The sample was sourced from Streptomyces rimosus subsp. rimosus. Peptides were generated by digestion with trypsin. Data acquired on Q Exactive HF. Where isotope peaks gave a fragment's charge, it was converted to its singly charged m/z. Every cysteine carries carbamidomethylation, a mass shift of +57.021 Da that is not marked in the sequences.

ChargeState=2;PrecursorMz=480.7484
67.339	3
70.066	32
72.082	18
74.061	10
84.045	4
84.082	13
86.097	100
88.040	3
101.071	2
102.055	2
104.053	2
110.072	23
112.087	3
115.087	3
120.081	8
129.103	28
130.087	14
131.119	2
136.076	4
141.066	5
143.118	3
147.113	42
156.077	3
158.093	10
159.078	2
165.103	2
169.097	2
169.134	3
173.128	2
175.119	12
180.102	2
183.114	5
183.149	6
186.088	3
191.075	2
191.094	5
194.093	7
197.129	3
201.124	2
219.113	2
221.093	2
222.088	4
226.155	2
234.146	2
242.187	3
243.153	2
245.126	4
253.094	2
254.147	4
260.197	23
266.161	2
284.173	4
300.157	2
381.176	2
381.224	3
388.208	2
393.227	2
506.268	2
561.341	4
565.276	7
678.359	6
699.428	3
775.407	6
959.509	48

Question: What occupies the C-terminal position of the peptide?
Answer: Arginine, symbol R.

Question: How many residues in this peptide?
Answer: It contains 9 residues.

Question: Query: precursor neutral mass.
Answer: 959.482 Da; that is (m/z − 1.00728) times 2.

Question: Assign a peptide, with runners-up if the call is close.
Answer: NAPLGDAFR, probability 98%

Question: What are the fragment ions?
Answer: 70.07 (immonium P), 86.10 (immonium L/I), 88.04 (immonium D), 112.09 (immonium R-NH3), 120.08 (immonium F), 158.09 (a2), 175.12 (y1), 186.09 (b2), 388.21 (y7++), 393.23 (y3), 565.28 (y5), 678.36 (y6), 775.41 (y7)

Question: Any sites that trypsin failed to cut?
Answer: None were missed.

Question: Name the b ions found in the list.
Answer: b2.